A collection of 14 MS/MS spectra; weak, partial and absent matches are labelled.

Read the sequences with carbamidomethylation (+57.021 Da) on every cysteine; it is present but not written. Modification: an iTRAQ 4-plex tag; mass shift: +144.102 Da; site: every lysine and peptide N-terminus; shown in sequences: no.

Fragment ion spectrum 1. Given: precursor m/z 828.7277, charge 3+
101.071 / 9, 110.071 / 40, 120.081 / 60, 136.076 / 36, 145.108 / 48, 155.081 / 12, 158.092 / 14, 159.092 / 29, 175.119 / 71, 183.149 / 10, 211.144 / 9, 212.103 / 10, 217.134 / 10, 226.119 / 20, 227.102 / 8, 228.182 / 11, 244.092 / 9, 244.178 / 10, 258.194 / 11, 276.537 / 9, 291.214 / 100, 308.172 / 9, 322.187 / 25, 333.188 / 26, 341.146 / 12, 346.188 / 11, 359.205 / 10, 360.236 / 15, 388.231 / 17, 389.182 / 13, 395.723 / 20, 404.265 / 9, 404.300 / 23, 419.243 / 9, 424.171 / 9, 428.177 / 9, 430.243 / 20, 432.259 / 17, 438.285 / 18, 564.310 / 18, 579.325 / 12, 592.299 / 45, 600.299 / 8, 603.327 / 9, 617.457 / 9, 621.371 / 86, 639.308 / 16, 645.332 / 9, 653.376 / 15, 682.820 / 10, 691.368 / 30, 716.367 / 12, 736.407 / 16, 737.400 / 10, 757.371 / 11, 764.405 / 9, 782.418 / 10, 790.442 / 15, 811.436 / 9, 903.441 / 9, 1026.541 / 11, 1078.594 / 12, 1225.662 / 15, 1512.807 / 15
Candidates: no reliable match

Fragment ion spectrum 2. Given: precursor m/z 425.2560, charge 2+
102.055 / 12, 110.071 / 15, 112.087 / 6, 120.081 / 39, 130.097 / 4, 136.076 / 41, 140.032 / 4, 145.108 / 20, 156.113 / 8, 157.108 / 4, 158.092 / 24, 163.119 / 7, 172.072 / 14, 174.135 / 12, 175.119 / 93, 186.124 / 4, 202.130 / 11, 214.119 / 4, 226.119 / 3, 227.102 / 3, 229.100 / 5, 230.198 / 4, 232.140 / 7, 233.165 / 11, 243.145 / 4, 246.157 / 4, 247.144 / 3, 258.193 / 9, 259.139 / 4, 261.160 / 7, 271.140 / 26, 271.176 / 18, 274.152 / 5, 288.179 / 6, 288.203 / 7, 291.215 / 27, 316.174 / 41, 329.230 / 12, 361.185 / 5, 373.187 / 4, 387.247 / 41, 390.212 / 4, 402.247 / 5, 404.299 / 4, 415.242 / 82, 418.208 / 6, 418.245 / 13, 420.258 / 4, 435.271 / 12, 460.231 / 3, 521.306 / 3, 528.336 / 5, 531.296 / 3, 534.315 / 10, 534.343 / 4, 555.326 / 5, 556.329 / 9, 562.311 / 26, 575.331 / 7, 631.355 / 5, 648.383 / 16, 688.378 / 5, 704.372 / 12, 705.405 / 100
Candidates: unknown

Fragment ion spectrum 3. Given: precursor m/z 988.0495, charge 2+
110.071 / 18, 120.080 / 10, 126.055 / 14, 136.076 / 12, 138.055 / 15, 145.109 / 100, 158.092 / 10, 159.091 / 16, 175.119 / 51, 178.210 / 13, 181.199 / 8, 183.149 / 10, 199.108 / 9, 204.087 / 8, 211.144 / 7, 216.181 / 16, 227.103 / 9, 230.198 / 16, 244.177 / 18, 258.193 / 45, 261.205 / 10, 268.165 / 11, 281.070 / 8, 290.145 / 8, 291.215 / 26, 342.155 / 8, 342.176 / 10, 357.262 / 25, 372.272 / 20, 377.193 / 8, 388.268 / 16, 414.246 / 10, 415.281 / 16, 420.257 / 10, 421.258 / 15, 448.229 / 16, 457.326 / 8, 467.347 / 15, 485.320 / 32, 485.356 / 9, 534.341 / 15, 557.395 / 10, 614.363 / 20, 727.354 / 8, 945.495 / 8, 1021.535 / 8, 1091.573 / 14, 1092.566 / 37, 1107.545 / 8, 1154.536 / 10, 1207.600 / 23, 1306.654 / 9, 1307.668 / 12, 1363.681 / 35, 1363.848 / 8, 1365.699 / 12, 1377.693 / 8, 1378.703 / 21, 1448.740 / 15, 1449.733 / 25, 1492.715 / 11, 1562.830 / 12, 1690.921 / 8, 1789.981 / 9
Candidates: not identified

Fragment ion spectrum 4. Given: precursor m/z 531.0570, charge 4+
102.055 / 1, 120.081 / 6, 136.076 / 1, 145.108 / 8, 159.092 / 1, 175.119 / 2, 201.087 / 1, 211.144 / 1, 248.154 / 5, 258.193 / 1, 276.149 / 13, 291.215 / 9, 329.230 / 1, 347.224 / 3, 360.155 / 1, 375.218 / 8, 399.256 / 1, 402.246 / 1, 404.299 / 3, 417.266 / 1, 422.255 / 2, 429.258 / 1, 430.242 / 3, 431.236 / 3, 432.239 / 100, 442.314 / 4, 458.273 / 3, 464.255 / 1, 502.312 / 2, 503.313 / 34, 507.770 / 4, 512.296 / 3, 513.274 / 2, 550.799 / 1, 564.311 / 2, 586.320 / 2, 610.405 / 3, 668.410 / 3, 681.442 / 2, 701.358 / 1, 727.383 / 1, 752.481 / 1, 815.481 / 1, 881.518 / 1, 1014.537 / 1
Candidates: no reliable match

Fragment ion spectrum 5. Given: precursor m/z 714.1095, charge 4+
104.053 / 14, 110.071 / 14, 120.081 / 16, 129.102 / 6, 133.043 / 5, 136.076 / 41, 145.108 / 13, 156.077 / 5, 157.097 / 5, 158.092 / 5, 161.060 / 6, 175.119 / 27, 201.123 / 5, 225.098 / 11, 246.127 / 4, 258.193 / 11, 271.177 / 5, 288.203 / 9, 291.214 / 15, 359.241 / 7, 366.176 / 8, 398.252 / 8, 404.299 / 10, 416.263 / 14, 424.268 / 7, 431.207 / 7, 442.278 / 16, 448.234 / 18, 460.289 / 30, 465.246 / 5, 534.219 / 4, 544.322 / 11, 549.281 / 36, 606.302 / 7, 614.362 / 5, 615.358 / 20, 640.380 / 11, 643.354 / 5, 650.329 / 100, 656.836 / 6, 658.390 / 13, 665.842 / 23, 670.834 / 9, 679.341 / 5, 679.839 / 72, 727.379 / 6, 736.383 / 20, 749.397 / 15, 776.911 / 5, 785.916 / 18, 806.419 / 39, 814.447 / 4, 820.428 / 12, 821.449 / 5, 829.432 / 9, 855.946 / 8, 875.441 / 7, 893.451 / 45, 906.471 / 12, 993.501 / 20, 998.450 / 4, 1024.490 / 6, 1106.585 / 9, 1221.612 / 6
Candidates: unassigned

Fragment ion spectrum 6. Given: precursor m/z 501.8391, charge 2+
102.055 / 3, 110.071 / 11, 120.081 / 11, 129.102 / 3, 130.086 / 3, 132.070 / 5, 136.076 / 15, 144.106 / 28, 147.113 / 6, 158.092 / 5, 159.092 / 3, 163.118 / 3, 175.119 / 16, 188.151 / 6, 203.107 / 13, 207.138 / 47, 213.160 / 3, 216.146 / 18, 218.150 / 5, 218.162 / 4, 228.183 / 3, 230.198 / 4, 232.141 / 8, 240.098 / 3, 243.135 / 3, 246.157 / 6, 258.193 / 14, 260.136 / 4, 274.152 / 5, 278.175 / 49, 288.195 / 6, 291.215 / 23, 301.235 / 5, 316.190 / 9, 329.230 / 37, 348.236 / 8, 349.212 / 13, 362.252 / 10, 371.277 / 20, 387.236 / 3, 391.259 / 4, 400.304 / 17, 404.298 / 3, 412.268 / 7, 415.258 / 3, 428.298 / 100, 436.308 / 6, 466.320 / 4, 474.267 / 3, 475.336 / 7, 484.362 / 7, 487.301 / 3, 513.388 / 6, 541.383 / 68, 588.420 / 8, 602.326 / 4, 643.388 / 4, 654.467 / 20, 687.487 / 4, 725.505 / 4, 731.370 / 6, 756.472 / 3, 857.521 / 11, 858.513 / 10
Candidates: none found

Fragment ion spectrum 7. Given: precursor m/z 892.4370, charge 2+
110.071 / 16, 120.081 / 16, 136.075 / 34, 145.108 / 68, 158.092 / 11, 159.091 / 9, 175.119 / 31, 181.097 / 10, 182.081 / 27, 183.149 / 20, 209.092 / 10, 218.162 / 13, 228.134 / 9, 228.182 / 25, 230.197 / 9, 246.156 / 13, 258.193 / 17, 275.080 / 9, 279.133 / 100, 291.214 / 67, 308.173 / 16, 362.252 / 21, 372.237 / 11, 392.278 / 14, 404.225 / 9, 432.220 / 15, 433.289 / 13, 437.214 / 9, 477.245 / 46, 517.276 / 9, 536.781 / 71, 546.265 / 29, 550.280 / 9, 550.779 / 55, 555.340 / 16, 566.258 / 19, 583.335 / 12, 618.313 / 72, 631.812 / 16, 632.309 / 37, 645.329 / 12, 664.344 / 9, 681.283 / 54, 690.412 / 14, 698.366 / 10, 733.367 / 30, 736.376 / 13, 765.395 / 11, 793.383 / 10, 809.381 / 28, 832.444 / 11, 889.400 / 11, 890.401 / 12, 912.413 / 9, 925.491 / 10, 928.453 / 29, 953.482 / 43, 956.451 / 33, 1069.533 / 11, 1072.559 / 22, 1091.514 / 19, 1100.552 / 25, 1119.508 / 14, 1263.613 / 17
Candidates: no peptide assigned

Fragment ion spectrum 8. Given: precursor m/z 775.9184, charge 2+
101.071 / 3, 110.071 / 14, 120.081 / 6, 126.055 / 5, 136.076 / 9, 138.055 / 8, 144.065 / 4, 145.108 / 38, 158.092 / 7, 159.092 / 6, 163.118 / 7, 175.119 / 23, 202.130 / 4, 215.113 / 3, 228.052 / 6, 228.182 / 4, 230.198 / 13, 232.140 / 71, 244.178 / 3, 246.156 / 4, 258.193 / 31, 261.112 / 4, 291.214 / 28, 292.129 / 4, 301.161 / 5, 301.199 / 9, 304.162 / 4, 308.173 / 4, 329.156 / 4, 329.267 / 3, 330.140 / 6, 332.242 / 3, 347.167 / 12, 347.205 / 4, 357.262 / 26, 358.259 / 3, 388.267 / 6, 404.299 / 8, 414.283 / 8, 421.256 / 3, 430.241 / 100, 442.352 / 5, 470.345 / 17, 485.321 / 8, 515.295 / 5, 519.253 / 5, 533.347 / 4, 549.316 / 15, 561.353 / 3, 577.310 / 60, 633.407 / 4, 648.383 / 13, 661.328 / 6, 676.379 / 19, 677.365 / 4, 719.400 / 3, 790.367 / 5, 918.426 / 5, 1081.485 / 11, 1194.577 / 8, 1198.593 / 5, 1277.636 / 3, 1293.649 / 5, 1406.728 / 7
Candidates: no peptide assigned

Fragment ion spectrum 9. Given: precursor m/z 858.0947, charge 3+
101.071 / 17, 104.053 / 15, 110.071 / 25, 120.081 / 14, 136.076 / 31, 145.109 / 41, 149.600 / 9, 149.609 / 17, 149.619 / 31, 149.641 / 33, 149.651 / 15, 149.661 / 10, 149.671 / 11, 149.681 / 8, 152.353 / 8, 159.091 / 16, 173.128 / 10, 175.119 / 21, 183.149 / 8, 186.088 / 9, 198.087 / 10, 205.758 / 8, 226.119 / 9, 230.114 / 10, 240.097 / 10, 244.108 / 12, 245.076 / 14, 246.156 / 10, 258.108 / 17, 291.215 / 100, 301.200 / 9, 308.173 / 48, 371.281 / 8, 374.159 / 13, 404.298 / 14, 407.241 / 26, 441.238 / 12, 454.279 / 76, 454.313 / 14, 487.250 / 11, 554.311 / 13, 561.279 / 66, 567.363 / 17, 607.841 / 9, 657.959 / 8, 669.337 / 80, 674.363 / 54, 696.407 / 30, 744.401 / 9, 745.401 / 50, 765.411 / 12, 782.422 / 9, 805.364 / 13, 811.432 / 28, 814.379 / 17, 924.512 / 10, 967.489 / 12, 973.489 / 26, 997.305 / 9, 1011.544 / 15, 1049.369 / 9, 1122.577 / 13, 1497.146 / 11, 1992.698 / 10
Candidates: no peptide assigned

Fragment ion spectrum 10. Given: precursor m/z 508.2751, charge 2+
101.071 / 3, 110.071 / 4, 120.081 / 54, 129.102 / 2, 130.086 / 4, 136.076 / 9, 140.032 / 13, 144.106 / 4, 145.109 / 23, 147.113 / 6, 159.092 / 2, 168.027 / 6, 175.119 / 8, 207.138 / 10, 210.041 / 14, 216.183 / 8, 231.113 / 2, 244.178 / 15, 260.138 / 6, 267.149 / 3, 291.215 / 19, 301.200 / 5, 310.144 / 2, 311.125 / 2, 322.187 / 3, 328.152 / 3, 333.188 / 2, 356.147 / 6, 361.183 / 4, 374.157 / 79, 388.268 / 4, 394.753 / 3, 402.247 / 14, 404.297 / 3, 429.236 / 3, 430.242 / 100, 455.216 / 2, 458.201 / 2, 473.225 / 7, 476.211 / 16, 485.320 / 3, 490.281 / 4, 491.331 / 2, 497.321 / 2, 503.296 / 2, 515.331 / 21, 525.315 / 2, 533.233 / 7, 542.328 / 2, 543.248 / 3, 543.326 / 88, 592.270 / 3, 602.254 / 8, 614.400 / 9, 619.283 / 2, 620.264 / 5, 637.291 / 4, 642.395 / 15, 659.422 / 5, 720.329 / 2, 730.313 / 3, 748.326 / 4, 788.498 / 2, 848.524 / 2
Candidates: unidentified

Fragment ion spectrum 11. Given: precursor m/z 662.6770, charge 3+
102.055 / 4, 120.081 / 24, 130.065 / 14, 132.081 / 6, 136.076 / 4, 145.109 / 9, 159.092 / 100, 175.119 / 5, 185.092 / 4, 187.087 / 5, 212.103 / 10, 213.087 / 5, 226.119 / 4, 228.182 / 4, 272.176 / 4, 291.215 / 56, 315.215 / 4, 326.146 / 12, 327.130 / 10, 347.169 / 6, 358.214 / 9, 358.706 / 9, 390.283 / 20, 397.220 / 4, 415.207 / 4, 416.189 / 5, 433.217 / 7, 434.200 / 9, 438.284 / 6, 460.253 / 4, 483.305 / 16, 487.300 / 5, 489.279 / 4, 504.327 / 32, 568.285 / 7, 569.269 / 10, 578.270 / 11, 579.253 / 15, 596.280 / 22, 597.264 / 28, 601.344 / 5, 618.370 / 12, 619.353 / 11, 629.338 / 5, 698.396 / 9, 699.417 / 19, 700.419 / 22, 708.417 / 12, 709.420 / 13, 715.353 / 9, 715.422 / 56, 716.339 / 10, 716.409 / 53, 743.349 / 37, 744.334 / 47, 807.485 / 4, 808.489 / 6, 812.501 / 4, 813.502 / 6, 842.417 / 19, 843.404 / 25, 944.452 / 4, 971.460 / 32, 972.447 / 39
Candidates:
- GSSGLRYHLRDHTGER as its M+1 isotope	30%
Peaks accounted for: intact tag at 145.109 | b4 at 433.217 | y1 at 175.119 | E immonium at 102.055 | b4-H2O at 415.207 | Y immonium at 136.076

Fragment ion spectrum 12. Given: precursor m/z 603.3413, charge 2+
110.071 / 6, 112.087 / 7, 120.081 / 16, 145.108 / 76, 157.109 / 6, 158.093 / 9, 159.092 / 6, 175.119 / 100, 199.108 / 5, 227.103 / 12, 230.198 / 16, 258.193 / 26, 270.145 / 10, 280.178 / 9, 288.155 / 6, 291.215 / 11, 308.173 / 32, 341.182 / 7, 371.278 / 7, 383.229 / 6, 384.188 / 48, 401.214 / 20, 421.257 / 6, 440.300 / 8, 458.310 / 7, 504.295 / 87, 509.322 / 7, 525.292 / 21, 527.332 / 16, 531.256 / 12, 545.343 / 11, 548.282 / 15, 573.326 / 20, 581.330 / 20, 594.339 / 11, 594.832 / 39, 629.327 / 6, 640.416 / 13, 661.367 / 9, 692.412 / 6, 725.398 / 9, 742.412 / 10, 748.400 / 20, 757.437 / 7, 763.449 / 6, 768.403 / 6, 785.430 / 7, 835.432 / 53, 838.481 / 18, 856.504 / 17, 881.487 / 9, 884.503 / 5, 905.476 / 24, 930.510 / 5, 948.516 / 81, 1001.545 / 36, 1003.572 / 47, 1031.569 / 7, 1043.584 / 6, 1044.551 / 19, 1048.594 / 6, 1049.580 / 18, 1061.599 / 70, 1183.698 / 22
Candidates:
- YLLASNAPGR	45%
Peaks accounted for: y1 at 175.119 | intact tag at 145.108 | a9 at 1003.572 | prec-NH3++ at 594.832 | b1 at 308.173 | prec-H2O++ at 594.339 | a1 at 280.178 | y9-NH3 at 881.487 | y1-NH3 at 158.093 | b9 at 1031.569 | y8 at 785.430 | R-NH3 immonium at 112.087 | b2 at 421.257 | b5 at 692.412 | y8-NH3 at 768.403 | y1-H2O at 157.109

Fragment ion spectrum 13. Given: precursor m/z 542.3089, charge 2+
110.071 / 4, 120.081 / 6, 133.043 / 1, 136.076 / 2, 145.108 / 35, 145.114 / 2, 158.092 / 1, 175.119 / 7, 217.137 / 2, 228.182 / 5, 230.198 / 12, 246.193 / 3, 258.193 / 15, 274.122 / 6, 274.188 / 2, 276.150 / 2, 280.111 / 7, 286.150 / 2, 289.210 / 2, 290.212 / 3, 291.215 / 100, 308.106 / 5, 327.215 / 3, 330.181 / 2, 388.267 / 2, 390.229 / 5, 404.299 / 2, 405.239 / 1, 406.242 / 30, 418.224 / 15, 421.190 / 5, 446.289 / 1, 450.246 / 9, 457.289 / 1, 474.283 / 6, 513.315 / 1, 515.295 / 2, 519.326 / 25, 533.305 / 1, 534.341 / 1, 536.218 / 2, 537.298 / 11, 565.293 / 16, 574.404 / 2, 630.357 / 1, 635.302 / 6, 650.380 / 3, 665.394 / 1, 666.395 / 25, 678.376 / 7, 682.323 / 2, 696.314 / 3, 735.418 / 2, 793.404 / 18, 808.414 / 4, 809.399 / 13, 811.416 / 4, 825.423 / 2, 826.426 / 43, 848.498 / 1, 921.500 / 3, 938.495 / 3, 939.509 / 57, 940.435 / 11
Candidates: no confident match

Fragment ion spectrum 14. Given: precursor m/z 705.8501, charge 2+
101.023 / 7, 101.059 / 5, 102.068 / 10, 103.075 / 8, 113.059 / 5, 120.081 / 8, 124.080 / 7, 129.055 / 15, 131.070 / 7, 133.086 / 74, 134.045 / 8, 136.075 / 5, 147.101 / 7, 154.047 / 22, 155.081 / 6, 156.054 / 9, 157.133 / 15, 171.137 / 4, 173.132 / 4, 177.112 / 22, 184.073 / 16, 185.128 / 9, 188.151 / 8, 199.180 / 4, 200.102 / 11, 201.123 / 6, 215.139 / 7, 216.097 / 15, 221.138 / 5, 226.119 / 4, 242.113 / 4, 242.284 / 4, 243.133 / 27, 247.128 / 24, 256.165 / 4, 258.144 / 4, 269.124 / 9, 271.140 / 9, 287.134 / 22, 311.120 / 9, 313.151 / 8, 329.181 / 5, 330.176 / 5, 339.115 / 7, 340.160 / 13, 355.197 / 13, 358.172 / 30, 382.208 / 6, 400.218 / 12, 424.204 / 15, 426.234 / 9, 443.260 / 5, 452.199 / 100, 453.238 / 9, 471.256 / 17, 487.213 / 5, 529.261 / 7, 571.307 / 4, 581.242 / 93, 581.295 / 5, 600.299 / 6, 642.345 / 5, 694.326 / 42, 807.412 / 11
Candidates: no reliable match

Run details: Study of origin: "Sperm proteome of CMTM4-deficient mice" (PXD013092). Derived from Mus musculus. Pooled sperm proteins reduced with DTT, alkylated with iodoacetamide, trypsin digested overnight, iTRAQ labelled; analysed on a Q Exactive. Conditions of this sample: material: sperm; itraq mix: Cmtm4 knockout and wild type. For digestion, trypsin was used. MS used: Q Exactive.